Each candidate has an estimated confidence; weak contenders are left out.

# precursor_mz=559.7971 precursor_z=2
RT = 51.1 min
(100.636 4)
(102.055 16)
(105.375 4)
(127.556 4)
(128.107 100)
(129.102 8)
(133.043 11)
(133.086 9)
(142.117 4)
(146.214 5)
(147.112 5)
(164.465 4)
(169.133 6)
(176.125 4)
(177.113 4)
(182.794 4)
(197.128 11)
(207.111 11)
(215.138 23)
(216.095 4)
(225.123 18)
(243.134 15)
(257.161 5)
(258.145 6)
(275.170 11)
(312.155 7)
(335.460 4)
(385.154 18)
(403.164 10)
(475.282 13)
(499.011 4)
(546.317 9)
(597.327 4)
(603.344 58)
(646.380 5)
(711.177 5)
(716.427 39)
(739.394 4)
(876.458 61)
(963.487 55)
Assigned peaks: 147.11 (y1 +K) | 275.17 (y2 +Q) | 475.28 (y4 +SL) | 546.32 (y5 +A) | 603.34 (y6 +G) | 716.43 (y7 +L) | 876.46 (y8 +C[Carbamidomethyl]) | 963.49 (y9 +S) | 243.13 (b2 +[Acetyl]-LS) | 403.16 (b3 +C[Carbamidomethyl]) | 129.10 (y1-H2O) | 257.16 (y2-H2O) | 258.15 (y2-NH3) | 225.12 (b2-H2O) | 385.15 (b3-H2O) | 128.11 (a1) | 215.14 (a2) | 216.10 (internal-GAS) | 133.04 (imm. C(cam))
Possible sequences: {"[Acetyl]-LSC[Carbamidomethyl]LGASLQK": "high, 99%"}
Elemental formula: C47H83N13O16S | Calculated mass: 1117.5801 Da | Precursor error: -0.4 ppm | Bonds covered: 8 of 9 | From protein: Mucin-5B (MUC5B, Q9HC84) | Location: 781-790

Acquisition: Sample organism: Homo sapiens. Proteins were proteolysed with trypsin. Fragmentation | HCD.